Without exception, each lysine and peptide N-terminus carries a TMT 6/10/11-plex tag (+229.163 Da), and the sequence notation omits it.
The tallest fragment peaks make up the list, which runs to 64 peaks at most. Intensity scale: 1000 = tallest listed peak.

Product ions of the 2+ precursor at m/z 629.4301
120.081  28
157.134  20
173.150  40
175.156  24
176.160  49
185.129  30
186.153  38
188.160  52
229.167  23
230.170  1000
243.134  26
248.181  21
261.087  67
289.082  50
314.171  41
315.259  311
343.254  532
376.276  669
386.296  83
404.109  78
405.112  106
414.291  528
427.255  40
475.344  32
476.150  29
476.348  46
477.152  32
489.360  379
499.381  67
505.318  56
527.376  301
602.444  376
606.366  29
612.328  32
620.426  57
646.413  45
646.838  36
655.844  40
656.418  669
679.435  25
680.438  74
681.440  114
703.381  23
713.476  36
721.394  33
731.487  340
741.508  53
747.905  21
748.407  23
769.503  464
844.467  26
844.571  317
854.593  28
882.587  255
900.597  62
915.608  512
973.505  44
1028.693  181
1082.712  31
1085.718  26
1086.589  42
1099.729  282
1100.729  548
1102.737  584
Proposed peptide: LALELLK
P(correct): 0.50
Next best: LALEILK, probability 0.35; IALELIK, probability 0.10
Mass alone cannot separate the I and L versions.
Explained peaks under the best match: 376.276: y_1, 489.360: y_2, 602.444: y_3, 731.487: y_4, 844.571: y_5, 915.608: y_6, 343.254: b_1, 414.291: b_2, 527.376: b_3, 656.418: b_4, 769.503: b_5, 882.587: b_6, 713.476: y_4-H2O, 315.259: a_1, 386.296: a_2, 499.381: a_3, 741.508: a_5, 854.593: a_6, 620.426: prec-H2O++, 157.134: internal AL-CO, 185.129: internal AL, 243.134: internal LE, 314.171: internal ALE, 427.255: internal ALEL, 230.170: whole tag

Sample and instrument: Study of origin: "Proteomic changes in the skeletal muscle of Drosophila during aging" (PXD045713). In terms of species, the sample is from Drosophila melanogaster. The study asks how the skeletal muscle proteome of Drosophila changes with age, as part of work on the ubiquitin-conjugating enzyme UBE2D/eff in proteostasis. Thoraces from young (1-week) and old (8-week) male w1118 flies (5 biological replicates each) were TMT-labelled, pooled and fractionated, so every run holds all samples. Enzyme used for proteolysis: trypsin. Instrument used: Orbitrap Fusion. Fragmentation used: HCD.